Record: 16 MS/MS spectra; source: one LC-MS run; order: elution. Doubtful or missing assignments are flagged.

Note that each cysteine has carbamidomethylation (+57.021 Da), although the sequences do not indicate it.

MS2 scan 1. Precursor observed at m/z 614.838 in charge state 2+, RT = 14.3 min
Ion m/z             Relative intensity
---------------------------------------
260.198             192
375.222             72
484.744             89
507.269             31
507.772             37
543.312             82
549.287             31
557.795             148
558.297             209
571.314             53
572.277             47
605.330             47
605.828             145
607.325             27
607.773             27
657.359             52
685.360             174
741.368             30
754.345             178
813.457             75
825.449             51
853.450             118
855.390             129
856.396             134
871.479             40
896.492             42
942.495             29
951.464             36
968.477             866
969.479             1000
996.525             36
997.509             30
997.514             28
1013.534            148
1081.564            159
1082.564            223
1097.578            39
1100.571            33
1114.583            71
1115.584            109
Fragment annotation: none
Peptide: not identified
Observed mass: 1227.661 Da
Seems to contain ions of: ITAERNPADLK, charge 2, m/z 614.34; its peaks: y2 260.198, y3 375.222, y5 543.312, y6 657.359, b6 685.360, y7 813.457, b8 853.450, y8 942.495, b9 968.477, y9 1013.534, b10 1081.564, y10 1114.583

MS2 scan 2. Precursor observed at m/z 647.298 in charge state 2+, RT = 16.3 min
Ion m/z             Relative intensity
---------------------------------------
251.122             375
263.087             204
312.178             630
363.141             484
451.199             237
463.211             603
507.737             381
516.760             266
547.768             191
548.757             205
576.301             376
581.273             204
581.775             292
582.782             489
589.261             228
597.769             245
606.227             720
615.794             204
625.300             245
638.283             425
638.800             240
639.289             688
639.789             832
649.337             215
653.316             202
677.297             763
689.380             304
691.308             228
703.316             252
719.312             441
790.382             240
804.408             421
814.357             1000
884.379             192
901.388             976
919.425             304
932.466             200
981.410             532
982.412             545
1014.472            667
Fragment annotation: none
Peptide: no reliable match
Observed mass: 1292.581 Da
Seems to contain ions of: MFLSHSYDHR, charge 2, m/z 646.79; its peaks: y2 312.178, y5 677.297, y6 814.357, y7 901.388, b8 981.410, y8 1014.472

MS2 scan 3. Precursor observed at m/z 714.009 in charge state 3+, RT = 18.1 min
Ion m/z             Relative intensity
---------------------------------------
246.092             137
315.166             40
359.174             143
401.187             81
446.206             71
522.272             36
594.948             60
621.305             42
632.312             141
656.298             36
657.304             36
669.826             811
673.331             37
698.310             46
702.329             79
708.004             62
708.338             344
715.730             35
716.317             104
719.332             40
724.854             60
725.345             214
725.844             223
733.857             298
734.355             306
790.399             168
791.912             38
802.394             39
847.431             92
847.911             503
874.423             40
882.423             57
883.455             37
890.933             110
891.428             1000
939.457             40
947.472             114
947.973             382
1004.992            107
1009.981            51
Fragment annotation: none
Peptide: unidentified
Observed mass: 2139.005 Da

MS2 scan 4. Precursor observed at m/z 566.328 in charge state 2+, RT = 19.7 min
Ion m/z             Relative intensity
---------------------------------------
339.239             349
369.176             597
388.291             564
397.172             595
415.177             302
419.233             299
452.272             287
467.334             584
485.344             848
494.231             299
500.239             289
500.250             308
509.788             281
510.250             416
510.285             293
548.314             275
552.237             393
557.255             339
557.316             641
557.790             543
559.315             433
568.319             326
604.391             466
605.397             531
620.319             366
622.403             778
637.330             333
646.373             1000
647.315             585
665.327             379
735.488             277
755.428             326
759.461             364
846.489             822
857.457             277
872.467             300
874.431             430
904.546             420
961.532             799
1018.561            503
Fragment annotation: none
Peptide: no peptide assigned
Observed mass: 1130.641 Da

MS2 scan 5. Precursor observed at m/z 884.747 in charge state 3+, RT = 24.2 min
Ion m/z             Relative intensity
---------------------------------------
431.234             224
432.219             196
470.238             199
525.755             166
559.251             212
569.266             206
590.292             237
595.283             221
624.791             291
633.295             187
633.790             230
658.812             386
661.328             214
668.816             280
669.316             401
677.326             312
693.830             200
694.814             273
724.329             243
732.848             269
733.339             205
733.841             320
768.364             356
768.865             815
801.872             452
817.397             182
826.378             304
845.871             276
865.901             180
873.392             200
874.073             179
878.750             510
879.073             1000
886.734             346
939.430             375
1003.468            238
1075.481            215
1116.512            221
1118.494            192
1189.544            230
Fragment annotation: none
Peptide: no reliable match
Observed mass: 2651.219 Da

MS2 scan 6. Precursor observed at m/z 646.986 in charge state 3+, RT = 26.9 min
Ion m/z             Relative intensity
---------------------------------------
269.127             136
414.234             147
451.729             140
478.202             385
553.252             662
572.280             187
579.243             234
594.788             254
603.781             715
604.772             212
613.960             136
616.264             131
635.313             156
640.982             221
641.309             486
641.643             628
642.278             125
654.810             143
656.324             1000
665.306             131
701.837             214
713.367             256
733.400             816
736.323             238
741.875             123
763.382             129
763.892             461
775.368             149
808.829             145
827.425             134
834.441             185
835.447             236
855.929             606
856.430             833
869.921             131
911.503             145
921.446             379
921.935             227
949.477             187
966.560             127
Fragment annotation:
y7 733.400
y8 +T 834.441
y9 +D 949.477
y11^2 +GH 572.280
y13^2 +PA 656.324
y15^2 +TL 763.382
y16^2 +Q 827.425
y17^2 +G 855.929
y18^2 +M 921.446
b11^2 553.252
b12^2 +T 603.781
b14^2 +PV 701.837
b15^2 +F 775.368
b12-18^2 594.788
precursor-18^3 640.982
precursor-17^3 641.309
internal PAGHD 478.202
precursor-17^3+i 641.643
y17^2+i 856.430
Peptide: PMGQTLPAGHDTPVFGASR
Certainty: 90%
Formula: C84H131N25O26S
Matched intensity: 68%
Cleavages seen: 11 of 18
Observed mass: 1937.936 Da
Order taken from the database: T5-L6, P7-A8, G9-H10, P13-V14, G16-R19

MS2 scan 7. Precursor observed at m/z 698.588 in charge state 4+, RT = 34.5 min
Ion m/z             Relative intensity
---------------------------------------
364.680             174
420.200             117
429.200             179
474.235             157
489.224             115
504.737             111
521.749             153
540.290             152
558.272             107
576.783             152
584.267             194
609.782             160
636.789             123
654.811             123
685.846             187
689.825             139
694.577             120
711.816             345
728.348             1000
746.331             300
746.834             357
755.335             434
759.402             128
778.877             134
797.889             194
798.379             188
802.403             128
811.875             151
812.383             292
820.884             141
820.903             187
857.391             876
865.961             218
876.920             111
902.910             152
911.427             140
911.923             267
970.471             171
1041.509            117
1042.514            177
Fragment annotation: none
Peptide: no peptide assigned
Observed mass: 2790.323 Da

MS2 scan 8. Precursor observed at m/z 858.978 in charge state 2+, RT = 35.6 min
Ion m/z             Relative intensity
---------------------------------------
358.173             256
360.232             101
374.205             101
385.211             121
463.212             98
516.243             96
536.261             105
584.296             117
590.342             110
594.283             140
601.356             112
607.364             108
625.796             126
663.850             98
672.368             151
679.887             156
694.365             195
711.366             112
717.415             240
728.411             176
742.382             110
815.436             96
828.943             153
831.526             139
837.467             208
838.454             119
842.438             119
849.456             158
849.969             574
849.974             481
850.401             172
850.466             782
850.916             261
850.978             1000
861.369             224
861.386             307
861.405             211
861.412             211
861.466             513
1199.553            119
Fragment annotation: none
Peptide: no peptide assigned
Observed mass: 1715.941 Da

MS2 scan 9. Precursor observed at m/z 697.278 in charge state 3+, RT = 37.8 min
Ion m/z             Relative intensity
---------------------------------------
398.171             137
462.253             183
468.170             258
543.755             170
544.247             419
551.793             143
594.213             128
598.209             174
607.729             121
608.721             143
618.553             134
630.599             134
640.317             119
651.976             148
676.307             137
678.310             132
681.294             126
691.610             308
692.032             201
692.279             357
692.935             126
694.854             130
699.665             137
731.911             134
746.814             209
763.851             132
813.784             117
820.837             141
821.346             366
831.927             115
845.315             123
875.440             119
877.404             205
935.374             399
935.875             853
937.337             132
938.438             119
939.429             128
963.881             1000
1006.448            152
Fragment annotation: none
Peptide: unassigned
Observed mass: 2088.812 Da

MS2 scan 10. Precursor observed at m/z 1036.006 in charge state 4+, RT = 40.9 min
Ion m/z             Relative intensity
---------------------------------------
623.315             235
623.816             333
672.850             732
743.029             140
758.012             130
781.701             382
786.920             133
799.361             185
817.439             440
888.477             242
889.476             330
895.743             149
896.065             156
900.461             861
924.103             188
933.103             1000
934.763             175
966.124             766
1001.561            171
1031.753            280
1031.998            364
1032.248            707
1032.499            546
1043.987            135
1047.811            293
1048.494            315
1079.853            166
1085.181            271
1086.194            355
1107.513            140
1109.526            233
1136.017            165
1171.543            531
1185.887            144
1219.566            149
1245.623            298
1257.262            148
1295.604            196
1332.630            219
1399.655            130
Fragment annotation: none
Peptide: unassigned
Observed mass: 4139.995 Da

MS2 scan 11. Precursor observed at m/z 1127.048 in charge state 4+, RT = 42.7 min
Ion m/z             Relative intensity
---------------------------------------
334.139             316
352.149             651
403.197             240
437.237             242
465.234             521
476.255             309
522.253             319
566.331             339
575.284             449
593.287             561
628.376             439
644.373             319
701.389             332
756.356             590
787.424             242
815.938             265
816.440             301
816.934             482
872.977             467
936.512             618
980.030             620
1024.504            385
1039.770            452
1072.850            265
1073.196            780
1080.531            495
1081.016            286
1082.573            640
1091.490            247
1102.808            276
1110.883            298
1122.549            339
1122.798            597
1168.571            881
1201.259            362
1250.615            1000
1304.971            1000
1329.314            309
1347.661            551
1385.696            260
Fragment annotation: none
Peptide: none found
Observed mass: 4504.163 Da

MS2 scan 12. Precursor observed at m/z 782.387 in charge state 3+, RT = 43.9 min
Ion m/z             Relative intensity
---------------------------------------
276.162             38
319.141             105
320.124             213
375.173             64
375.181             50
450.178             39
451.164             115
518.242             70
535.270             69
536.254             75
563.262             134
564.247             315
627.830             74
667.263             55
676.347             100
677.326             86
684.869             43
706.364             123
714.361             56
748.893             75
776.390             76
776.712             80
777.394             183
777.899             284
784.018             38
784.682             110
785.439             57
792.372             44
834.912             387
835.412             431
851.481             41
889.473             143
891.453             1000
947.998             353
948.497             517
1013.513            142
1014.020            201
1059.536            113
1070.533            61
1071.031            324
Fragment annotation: none
Peptide: unidentified
Observed mass: 2344.139 Da
Seems to contain ions of: GFNMIIDGELDHLPEAAFNLK, charge 3, m/z 782.05; its peaks: b3 319.141, b4 450.178, b5 563.262, b6 676.347, y8 889.473

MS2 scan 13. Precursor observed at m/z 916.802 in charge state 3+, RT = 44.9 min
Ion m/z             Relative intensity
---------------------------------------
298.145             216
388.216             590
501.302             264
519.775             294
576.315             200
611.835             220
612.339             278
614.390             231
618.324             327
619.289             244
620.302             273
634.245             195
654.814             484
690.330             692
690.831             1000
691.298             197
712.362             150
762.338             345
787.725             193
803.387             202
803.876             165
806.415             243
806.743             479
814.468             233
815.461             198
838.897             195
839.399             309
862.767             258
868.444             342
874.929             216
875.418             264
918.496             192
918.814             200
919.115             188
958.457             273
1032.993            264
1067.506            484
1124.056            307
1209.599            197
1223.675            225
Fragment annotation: none
Peptide: no reliable match
Observed mass: 2747.384 Da
Seems to contain ions of: YLNNIKDNFDAAPEAASVEALIGLAQ, charge 3, m/z 916.46; its peaks: y4 388.216, y5 501.302, y6 614.390, b5 618.324, y8 814.468

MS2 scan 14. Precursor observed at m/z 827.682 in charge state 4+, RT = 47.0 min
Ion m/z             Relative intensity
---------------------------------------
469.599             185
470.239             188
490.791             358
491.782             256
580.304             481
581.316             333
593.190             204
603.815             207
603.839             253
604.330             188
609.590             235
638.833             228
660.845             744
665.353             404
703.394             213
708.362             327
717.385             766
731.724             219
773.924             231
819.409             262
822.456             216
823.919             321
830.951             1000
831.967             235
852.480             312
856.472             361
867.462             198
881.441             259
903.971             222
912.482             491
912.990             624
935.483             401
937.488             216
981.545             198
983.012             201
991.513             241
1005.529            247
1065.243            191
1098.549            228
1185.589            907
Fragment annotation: none
Peptide: unidentified
Observed mass: 3306.699 Da

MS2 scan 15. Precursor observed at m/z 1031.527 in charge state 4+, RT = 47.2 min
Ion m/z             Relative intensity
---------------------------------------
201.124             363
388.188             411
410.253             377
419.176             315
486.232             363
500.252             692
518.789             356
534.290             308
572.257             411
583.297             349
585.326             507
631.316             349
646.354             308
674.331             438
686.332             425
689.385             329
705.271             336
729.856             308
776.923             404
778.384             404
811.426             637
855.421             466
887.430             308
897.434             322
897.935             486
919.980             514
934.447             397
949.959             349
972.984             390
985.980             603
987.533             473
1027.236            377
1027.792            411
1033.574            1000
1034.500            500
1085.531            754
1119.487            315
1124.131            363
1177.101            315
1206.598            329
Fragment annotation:
y9 934.447
Peptide: IELPADAGFTVQTDALTLASGQEAVLSYTILAETASAEQK
Certainty: 50%
Observed mass: 4122.079 Da

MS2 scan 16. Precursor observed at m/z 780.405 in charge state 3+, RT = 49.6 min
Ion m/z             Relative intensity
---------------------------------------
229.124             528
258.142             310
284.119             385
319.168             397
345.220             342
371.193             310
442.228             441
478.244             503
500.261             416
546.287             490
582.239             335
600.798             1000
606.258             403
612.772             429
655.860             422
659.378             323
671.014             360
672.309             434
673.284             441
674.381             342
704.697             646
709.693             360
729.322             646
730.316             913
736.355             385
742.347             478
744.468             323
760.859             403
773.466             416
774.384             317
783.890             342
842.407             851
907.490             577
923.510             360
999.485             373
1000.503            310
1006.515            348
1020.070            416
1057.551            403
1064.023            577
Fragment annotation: none
Peptide: not identified
Observed mass: 2338.193 Da

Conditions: The sample material stems from Flavobacterium sp. F52. Sample conditions: strain: DSM2064 (UW101); material: whole cells; medium: minimal A medium with glucose. Protease used: trypsin. Source instrument: Orbitrap Fusion.